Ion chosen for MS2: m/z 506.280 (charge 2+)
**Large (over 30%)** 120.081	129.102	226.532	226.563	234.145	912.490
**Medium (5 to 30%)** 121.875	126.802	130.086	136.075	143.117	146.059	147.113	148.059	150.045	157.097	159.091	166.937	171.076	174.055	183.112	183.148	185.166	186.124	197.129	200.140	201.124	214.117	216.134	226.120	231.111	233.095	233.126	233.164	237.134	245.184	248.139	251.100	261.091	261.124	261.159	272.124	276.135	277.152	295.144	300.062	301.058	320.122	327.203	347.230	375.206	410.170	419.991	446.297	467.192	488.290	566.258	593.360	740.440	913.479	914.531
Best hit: VGDFFVISK
ID confidence: 0.99
Modified residues: none | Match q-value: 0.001 | Protein: ABC transporter substrate-binding protein (CBS1_01965, A0ABX5QQA2) | Residues: 284-292 | Protein's organism: Fervidobacterium changbaicum | Termini: one end was not made by the enzyme
Fragment annotation: 120.081 imm F | 129.102 a2 | 130.086 y1-NH3 | 147.113 y1 | 157.097 b2 | 216.134 y2-H2O | 234.145 y2 | 272.124 b3 | 320.122 int GDF | 347.230 y3 | 410.170 int DFF | 446.297 y4 | 467.192 int GDFF | 566.258 b5 | 593.360 y5 | 740.440 y6 | 912.490 y8

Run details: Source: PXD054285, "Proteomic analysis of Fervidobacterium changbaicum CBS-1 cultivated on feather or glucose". The origin of the sample is Fervidobacterium changbaicum. For digestion, trypsin was used. The experiment used Orbitrap Exploris 480 as its mass spectrometer.